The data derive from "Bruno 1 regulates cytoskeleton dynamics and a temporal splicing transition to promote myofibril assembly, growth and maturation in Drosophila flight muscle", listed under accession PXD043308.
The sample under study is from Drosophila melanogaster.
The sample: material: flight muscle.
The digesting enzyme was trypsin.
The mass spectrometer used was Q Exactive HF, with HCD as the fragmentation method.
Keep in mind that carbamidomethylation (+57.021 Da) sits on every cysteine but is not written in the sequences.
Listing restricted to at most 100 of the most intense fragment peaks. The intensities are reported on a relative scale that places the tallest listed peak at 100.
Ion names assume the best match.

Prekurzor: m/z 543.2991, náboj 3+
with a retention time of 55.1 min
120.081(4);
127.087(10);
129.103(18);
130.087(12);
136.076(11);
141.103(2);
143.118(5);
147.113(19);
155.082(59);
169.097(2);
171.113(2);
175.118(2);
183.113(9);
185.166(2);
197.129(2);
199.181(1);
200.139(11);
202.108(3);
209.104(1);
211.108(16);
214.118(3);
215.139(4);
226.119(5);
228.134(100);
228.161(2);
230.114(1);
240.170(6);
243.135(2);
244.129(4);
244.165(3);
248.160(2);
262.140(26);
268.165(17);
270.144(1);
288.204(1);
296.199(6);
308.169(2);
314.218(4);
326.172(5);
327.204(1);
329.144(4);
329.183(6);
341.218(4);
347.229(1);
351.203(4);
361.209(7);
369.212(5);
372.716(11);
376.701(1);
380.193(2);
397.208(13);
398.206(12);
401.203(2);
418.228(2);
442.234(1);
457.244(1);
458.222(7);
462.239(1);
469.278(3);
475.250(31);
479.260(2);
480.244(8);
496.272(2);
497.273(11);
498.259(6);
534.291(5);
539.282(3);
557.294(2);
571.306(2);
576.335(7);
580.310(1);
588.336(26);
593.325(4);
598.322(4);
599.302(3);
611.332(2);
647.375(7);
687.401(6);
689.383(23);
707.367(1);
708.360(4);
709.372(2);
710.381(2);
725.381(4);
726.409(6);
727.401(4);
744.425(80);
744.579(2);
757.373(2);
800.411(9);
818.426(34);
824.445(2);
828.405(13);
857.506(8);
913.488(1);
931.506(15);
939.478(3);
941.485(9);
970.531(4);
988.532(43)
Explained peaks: y(1)-H2O (129.103), y(1)-NH3 (130.087), imm. Y (136.076), y(1) (147.113), int. GGV (214.118), int. LGG (228.134), int. SAA (230.114), y(2)-H2O (244.129), y(2) (262.140), int. VLGG (327.204), int. GGVD (329.144), y(3) (361.209), y(4)-NH3 (401.203), y(4) (418.228), y(5)-H2O (457.244), y(5)-NH3 (458.222), b(9)-H2O++ (462.239), y(5) (475.250), y(6)-NH3 (571.306), y(6) (588.336), b(5) (599.302), y(7) (687.401), b(7) (757.373), a(8) (800.411), b(8) (828.405), a(9) (913.488), b(9) (941.485)
Best candidate: YQGHISAALVLGGVDK
Chance of being right: 0.99
Monoisotopic mass: 1626.8730 Da
Explained intensity: 37%
Backbone bonds with an ion: 10 of 15
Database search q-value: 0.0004
Protein's organism: Drosophila melanogaster
Observed mass: 1626.875 Da